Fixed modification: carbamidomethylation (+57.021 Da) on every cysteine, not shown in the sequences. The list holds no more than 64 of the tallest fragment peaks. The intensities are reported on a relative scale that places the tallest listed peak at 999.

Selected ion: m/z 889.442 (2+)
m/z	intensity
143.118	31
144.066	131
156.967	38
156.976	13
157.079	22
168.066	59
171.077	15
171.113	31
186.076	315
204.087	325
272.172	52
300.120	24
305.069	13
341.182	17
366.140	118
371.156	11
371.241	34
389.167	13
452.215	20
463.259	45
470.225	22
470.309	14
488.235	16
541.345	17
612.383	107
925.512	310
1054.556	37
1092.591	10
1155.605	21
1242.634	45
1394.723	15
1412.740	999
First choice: AVSTEPTDAAVVPR with O-linked sugar of composition HexNAc1Hex1 (+365.132 Da) (unlocalised), probability 90%
Measured neutral mass: 1776.869 Da
Peak identities: 1412.74 -> Y0, 204.09 -> HexNAc oxonium, 186.08 -> HexNAc-H2O oxonium, 925.51 -> y9, 144.07 -> HexNAc fragment oxonium, 366.14 -> HexHexNAc oxonium, 612.38 -> y6, 168.07 -> HexNAc-2H2O oxonium, 272.17 -> y2, 463.26 -> y9^2, 1242.63 -> y12, 1054.56 -> y10, 371.24 -> y3, 171.11 -> b2, 143.12 -> a2, 470.23 -> b5-H2O, 1155.61 -> y11, 341.18 -> b4-H2O, 541.35 -> y5, 488.24 -> b5, 470.31 -> y4

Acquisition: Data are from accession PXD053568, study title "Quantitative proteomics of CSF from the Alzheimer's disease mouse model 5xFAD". Sample species: Mus musculus. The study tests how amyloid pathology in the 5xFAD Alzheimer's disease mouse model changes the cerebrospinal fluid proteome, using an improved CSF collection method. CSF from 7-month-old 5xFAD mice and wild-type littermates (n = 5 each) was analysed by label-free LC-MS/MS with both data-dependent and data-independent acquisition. The sample: material: cerebrospinal fluid. The enzyme used for digestion was trypsin. These are HCD spectra acquired on Q Exactive HF.